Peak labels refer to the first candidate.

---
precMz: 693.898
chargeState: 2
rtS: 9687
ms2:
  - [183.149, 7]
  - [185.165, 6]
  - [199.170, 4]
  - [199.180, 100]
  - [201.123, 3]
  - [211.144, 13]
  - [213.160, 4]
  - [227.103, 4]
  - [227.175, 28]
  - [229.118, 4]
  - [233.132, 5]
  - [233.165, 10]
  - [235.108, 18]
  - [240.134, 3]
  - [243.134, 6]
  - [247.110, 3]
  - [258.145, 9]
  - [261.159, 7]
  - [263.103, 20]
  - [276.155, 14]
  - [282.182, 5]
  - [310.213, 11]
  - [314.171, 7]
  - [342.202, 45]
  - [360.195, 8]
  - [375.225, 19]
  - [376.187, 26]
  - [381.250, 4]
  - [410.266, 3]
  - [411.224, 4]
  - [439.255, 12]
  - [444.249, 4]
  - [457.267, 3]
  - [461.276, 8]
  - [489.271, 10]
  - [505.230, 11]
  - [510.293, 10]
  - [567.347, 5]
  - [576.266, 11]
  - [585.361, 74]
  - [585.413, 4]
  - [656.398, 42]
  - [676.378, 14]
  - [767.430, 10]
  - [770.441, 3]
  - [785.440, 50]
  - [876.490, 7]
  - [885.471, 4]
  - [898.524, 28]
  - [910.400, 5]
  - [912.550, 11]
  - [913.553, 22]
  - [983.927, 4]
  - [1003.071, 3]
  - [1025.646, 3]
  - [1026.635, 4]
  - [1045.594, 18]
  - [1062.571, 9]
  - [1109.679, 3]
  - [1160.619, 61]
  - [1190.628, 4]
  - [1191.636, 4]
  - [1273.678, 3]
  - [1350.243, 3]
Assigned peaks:
m/z 276.155: y2 +EK
m/z 375.225: y3 +V
m/z 585.361: y5 +PL
m/z 656.398: y6 +A
m/z 785.440: y7 +E
m/z 898.524: y8 +L
m/z 1045.594: y9 +F
m/z 1160.619: y10 +D
m/z 227.175: b2 +LI
m/z 342.202: b3 +D
m/z 489.271: b4 +F
m/z 258.145: y2-H2O
m/z 567.347: y5-H2O
m/z 767.430: y7-H2O
m/z 199.180: a2
m/z 461.276: a4
m/z 183.149: internal PL-CO
m/z 185.165: internal LV-CO
m/z 201.123: internal ID-CO
m/z 211.144: internal PL
m/z 213.160: internal LV
m/z 229.118: internal ID
m/z 233.165: internal FL-CO
m/z 235.108: internal DF-CO
m/z 243.134: internal LE
m/z 261.159: internal FL
m/z 263.103: internal DF
m/z 282.182: internal APL
m/z 310.213: internal PLV
m/z 314.171: internal LEA
m/z 376.187: internal IDF
m/z 381.250: internal APLV
m/z 411.224: internal LEAP
m/z 439.255: internal PLVE
m/z 505.230: internal DFLE
Peptide matches:
  LIDFLEAPLVEK, 0.99
Theoretical neutral mass: 1385.7806 Da | Bonds covered: 8 of 11 | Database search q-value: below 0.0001 | From protein: DUF3109 family protein (CT1194, Q8KD60) | Species: Chlorobaculum tepidum | Measured neutral mass: 1385.781 Da | Stretches of unproven order: P8-L9, E11-K12

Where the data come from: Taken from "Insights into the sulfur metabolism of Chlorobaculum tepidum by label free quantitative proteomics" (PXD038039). The sample was prepared from Chlorobaculum tepidum TLS. Sample conditions: material: whole cell lysate; time: 40 hours post incubation. Enzyme: trypsin. The data were collected using HCD fragmentation.